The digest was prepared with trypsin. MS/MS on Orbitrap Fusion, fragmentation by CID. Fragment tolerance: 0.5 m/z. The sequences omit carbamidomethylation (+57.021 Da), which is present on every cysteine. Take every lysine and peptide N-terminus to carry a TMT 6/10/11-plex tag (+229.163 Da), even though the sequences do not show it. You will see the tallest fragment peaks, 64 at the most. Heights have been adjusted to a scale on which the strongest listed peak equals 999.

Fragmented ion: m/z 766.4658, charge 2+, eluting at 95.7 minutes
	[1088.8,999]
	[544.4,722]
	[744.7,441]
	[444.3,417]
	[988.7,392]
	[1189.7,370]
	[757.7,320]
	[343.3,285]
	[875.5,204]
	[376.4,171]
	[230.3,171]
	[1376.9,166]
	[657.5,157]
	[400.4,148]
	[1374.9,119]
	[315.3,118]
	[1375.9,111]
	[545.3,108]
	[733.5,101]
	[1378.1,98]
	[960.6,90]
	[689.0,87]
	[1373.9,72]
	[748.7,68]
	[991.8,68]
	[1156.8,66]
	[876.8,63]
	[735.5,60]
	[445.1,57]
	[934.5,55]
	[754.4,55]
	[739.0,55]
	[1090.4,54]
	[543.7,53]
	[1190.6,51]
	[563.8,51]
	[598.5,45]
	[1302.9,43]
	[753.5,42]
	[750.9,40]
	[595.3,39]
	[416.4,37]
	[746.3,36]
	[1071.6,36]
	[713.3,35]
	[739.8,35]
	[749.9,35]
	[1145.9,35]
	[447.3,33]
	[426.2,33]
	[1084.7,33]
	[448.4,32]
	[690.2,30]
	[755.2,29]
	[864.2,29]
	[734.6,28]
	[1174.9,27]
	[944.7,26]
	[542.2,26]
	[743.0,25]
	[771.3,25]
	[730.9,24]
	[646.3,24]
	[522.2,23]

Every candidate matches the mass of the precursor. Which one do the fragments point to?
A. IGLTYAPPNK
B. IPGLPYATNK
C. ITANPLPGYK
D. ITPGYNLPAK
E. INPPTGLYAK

Best fit: D

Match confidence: 99%
Fragment assignments: 315.3 [a1]; 343.3 [b1]; 376.4 [y1]; 416.4 [a2]; 444.3 [b2]; 447.3 [y2]; 544.4 [y3]; 545.3 [y3+i]; 598.5 [b4]; 657.5 [y4]; 733.5 [a5]; 757.7 [p-H2O^2]; 875.5 [b6]; 960.6 [a7]; 988.7 [b7]; 991.8 [y7]; 1071.6 [y8-NH3]; 1088.8 [y8]; 1156.8 [b9]; 1189.7 [y9]; 1190.6 [y9+i]